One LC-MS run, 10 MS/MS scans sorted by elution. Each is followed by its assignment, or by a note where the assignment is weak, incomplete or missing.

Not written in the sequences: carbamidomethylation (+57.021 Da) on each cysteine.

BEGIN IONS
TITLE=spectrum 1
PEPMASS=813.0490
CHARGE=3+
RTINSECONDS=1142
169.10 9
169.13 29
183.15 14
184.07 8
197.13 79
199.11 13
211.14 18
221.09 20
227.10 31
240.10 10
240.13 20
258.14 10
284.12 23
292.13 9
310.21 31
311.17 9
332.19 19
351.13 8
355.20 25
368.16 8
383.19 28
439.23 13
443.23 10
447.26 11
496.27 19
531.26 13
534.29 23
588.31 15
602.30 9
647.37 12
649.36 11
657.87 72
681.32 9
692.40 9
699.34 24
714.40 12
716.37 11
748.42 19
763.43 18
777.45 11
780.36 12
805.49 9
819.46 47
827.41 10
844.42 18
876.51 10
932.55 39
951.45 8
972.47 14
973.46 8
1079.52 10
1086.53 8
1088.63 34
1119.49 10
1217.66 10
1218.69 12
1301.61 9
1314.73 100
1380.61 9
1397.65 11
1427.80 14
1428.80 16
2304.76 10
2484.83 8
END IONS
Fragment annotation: 332.19 y3 +GQK, 588.31 y5 +QQ, 716.37 y6 +Q, 844.42 y7 +Q, 972.47 y8 +Q, 1086.53 y9 +N, 1301.61 y11 +SQ, 221.09 b2 +YG, 292.13 b3 +A, 531.26 b6 +PAA, 602.30 b7 +A, 258.14 y2-NH3, 443.23 y4-NH3, 699.34 y6-NH3, 827.41 y7-NH3
Match: YGAPAAAQQNYSQNQQQQQGQK isolated at M+1
Estimated probability: 0.90
Competing matches: YGAPAAAQQN(deam)YSQNQQQQQGQK (0.05)
Modifications: none
Order not shown by the fragments: Y1-G2, P4-A6, Q8-Y11, S12-Q13, G20-K22

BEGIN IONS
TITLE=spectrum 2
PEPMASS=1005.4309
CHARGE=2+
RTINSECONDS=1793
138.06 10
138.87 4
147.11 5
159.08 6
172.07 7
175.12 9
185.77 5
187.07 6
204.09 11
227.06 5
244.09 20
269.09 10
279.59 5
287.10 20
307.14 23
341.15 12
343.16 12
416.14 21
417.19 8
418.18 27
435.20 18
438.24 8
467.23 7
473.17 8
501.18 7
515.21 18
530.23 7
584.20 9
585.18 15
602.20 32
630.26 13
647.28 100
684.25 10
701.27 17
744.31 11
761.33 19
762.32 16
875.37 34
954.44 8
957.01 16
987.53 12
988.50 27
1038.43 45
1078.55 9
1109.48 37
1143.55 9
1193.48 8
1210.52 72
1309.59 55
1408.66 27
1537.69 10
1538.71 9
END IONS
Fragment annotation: 147.11 y1 +K, 307.14 y2 +C, 435.20 y3 +Q, 647.28 y5 +PD, 761.33 y6 +N, 875.37 y7 +N, 1038.43 y8 +Y, 1109.48 y9 +A, 1210.52 y10 +T, 1309.59 y11 +V, 1408.66 y12 +V, 1537.69 y13 +E, 187.07 b2 +DA, 473.17 b5 +N(deam)GN, 602.20 b6 +E, 701.27 b7 +V, 417.19 y3-H2O, 418.18 y3-NH3, 630.26 y5-NH3, 744.31 y6-NH3, 1193.48 y10-NH3, 584.20 b6-H2O, 585.18 b6-NH3, 684.25 b7-NH3, 159.08 a2, 172.07 internal GN, 244.09 internal NE, 287.10 internal N(deam)GN, 341.15 internal PDQ, 343.16 internal NEV, 416.14 internal N(deam)GNE, 501.18 internal PDQC
Match: DAN(deam)GNEVVTAYNNPDQCK
Estimated probability: 0.90
Competing matches: DANGN(deam)EVVTAYNNPDQCK (0.05)
Modifications: deamidation on N3
Order not shown by the fragments: D1-A2, N3-N5, P14-D15

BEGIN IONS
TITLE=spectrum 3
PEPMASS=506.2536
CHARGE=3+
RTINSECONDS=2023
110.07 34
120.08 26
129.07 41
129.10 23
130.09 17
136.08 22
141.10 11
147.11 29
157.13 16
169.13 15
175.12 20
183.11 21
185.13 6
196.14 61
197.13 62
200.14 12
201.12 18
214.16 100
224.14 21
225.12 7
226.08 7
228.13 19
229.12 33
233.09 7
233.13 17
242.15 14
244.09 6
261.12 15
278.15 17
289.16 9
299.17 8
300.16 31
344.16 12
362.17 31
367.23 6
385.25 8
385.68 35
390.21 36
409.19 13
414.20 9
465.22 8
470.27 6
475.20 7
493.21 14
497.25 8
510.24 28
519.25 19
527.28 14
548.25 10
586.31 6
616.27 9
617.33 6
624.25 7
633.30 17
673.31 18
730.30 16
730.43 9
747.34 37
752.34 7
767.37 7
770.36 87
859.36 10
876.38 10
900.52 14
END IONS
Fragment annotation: 175.12 y1 +R, 289.16 y2 +N, 390.21 y3 +T, 519.25 y4 +E, 633.30 y5 +N, 747.34 y6 +N, 876.38 y7 +E, 229.12 b2 +LD, 300.16 b3 +A, 527.28 b5 +IN, 616.27 y5-NH3, 859.36 y7-NH3, 201.12 a2, 299.17 internal AIN, 414.20 internal DAIN
Match: LDAINLENNETNR isolated at M+1
Estimated probability: 0.99
Modifications: none
Order not shown by the fragments: L1-D2, I4-N5

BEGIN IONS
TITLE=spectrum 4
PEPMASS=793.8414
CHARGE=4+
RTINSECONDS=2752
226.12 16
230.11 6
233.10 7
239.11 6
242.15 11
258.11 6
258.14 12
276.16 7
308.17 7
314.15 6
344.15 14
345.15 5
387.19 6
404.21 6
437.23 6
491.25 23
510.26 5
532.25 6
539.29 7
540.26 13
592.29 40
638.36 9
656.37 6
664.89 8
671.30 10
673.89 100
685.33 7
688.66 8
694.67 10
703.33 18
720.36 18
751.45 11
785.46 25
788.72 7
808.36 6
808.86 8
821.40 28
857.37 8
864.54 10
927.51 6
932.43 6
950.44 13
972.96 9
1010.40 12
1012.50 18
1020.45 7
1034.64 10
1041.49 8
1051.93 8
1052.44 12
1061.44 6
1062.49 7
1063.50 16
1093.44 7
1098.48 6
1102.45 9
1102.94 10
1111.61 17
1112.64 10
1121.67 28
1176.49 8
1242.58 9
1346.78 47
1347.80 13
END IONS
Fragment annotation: 276.16 y2 +EK, 404.21 y3 +Q, 491.25 y4 +S, 592.29 y5 +T, 720.36 y6 +Q, 821.40 y7 +T, 950.44 y8 +E, 233.10 b2 +MT, 540.26 b5 +VAH, 671.30 b6 +M, 857.37 b7 +W, 1020.45 b8 +Y, 808.36 b13^2, 1010.40 b16^2 +ECD, 258.14 y2-H2O, 387.19 y3-NH3, 703.33 y6-NH3, 932.43 y8-H2O, 314.15 b3-H2O, 1051.93 b17-H2O^2, 1102.45 b18-H2O^2, 308.17 internal VAH, 808.86 b13^2 13C, 1052.44 b17-H2O^2 13C
Match: MTVAHMWYDETIHECDTTETQTSQEK isolated at M+1
Estimated probability: 0.99
Modifications: only the fixed ones
Order not shown by the fragments: M1-T2, V3-H5, D9-H13, E14-D16, E25-K26

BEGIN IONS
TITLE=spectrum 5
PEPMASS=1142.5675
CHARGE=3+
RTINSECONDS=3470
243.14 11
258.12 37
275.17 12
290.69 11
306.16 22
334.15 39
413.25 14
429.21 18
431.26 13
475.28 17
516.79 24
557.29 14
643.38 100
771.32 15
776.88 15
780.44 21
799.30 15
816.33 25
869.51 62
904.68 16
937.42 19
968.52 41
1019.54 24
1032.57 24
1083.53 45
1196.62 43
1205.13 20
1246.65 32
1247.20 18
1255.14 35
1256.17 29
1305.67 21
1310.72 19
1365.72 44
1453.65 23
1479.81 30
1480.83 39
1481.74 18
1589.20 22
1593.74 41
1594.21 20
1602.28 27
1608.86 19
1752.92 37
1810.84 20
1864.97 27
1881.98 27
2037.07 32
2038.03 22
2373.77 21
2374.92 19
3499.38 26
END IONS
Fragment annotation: 275.17 y2 +QK, 475.28 y4 +SL, 643.38 y6 +PA, 780.44 y7 +H, 968.52 y9 +TS, 1083.53 y10 +D, 1196.62 y11 +L, 1479.81 y14 +GLL, 1608.86 y15 +E, 1752.92 y17 +GS, 2037.07 y20 +GVQ, 1255.14 y25^2, 258.12 b2 +AW, 816.33 b8, 1246.65 y25-NH3^2, 799.30 b8-NH3
Match: AWNDSGNAVTSANVGVQGSEGLLLDTSHPASLQK isolated at M+2
Estimated probability: 0.85
Modifications: none
Order not shown by the fragments: A1-W2, N3-A8, T10-V14, G15-Q17, G18-S19, G21-L23, T26-S27, P29-A30, S31-L32, Q33-K34

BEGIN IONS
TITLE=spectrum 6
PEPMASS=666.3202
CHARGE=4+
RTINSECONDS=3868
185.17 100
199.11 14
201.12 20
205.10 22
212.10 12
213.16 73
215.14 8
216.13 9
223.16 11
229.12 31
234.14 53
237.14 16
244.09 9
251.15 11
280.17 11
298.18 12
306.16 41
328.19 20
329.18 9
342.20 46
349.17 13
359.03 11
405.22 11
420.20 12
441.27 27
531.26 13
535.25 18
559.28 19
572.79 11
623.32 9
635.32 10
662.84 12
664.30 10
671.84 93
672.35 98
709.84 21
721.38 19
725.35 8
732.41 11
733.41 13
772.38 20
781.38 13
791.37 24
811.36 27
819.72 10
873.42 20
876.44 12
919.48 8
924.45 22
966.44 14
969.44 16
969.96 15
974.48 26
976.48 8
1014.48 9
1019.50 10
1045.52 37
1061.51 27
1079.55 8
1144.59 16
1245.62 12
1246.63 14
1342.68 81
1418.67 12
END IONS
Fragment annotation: 234.14 y2 +SK, 349.17 y3 +D, 535.25 y4 +W, 664.30 y5 +E, 811.36 y6 +F, 924.45 y7 +I, 1061.51 y8 +H, 531.26 y8^2, 1418.67 y12, 709.84 y12^2, 791.37 y13^2 +Y, 969.44 y17^2, 725.35 y19^3 +HV, 781.38 y21^3 +PA, 205.10 b2 +GF, 966.44 b10, 216.13 y2-H2O, 244.09 internal GEG, 306.16 internal PAH, 405.22 internal PAHV, 420.20 internal NPAH
Match: GFNPAHVGEGLYGNSVHIFEWDSK isolated at M+2
Estimated probability: 0.98
Modifications: none
Order not shown by the fragments: G1-F2, P4-A5, H6-V7, G8-G10, G13-V16, S23-K24

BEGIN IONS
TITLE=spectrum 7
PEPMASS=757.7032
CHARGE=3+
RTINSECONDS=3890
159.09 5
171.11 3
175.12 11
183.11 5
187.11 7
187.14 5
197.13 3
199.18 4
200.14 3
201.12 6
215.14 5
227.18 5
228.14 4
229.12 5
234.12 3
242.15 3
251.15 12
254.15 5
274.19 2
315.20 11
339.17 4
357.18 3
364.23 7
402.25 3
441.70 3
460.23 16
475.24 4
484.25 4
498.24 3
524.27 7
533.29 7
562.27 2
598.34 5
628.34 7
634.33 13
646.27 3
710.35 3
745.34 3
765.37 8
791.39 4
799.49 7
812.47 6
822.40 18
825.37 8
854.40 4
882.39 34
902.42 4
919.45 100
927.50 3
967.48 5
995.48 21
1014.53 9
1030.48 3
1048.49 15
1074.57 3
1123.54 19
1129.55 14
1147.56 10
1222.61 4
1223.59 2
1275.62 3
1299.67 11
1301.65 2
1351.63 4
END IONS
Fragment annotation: 175.12 y1 +R, 274.19 y2 +V, 402.25 y3 +Q, 533.29 y4 +M, 634.33 y5 +T, 765.37 y6 +M, 822.40 y7 +G, 919.45 y8 +P, 460.23 y8^2, 1048.49 y9 +E, 1147.56 y10 +V, 1275.62 y11 +Q, 251.15 b2 +LH, 364.23 b3 +L, 524.27 b4 +C, 710.35 b5 +W, 825.37 b6 +D, 882.39 b7 +G, 441.70 b7^2, 995.48 b8 +I, 498.24 b8^2, 1123.54 b9 +Q, 562.27 b9^2, 1222.61 b10 +V, 902.42 y8-NH3, 1030.48 y9-H2O, 1129.55 y10-H2O, 854.40 a7, 967.48 a8, 171.11 internal GI, 200.14 internal QV-CO, 201.12 internal VE-CO, 228.14 internal QV, 229.12 internal VE, 242.15 internal IQ, 339.17 internal QVE-H2O, 357.18 internal QVE, 646.27 internal PGMTMQ, 159.09 W immonium
Match: LHLCWDGIQVEPGMTMQVR isolated at M+1
Estimated probability: 0.99
Modifications: only the fixed ones
Order not shown by the fragments: L1-H2

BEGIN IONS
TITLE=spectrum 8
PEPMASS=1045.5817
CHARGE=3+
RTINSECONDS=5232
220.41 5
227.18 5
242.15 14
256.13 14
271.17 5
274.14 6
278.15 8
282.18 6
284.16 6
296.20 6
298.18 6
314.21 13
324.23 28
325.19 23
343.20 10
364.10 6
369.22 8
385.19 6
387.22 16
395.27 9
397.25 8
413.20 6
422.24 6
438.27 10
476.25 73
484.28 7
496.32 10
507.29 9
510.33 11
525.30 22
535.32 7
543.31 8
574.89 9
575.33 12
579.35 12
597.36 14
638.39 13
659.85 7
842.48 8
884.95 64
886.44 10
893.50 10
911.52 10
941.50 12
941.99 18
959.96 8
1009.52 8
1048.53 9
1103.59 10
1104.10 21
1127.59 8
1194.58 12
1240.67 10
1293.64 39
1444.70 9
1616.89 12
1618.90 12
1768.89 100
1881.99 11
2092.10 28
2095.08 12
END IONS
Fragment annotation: 278.15 y2 +MK, 476.25 y4 +PT, 575.33 y5 +V, 1127.59 y10, 1444.70 y13 +TES, 1768.89 y16 +PNL, 884.95 y16^2, 1881.99 y17 +I, 941.50 y17^2, 2092.10 y19 +PI, 314.21 b3 +SLL, 543.31 b5 +QT, 296.20 b3-H2O, 525.30 b5-H2O, 638.39 b6-H2O, 911.52 b9-H2O, 227.18 internal LL, 242.15 internal LQ, 256.13 internal TTA-H2O, 274.14 internal TTA, 282.18 internal ALP, 298.18 internal VPT, 324.23 internal LPI, 325.19 internal IPN, 343.20 internal LQT, 387.22 internal ITTA, 395.27 internal ALPI, 438.27 internal IIPN, 535.32 internal PIIPN, 941.99 y17^2 13C
Match: SLLQTITTALPIIPNLTESHSLSQVPTMK isolated at M+1
Estimated probability: 0.90
Modifications: none
Order not shown by the fragments: S1-L3, Q4-T5, I6-L10, P11-I12, P14-L16, T17-S19, H20-Q24, P26-T27, M28-K29

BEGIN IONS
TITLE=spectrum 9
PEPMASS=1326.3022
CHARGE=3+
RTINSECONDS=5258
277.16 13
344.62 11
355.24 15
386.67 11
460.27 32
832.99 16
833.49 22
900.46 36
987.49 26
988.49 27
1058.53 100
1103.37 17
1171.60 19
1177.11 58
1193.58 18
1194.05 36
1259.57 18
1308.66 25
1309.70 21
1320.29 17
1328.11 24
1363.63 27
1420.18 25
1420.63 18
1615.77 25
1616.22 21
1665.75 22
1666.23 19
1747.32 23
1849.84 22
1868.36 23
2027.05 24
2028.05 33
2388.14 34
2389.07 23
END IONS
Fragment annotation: 460.27 y3 +VWR, 900.46 y7, 987.49 y8 +S, 1058.53 y9 +A, 1171.60 y10 +I, 1308.66 y11 +H, 1194.05 y21^2, 1259.57 y22^2 +M, 1328.11 y23^2 +H, 1363.63 y24^2 +A, 355.24 b3 +LQL, 988.49 b17^2, 1320.29 prec-NH3^3, 277.16 internal LY
Match: LQLEYVDLYLAHMPAAFN(deam)DDMSEHIASPVEDVWR isolated at M+1
Estimated probability: 0.80
Competing matches: LQLEYVDLYLAHMPAAFNDDMSEHIASPVEDVWR isolated at M+2 (0.10)

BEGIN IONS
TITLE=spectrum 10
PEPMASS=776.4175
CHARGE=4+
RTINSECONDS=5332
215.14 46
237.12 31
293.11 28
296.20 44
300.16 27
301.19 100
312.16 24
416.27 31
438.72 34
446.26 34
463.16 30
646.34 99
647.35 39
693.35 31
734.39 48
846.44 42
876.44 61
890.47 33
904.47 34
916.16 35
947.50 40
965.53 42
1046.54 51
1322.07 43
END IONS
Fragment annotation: 446.26 y4, 646.34 y6 +AE, 876.44 y8 +TE, 438.72 y8^2, 1046.54 y10 +GL, 215.14 b2 +LT
Match: LTYENIATVVFSHPLIGTVGLTEAEAVEK isolated at M+1
Estimated probability: 0.55

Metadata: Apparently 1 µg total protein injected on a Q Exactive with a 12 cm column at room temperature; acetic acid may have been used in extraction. Digested with trypsin. The spectra were recorded with HCD fragmentation.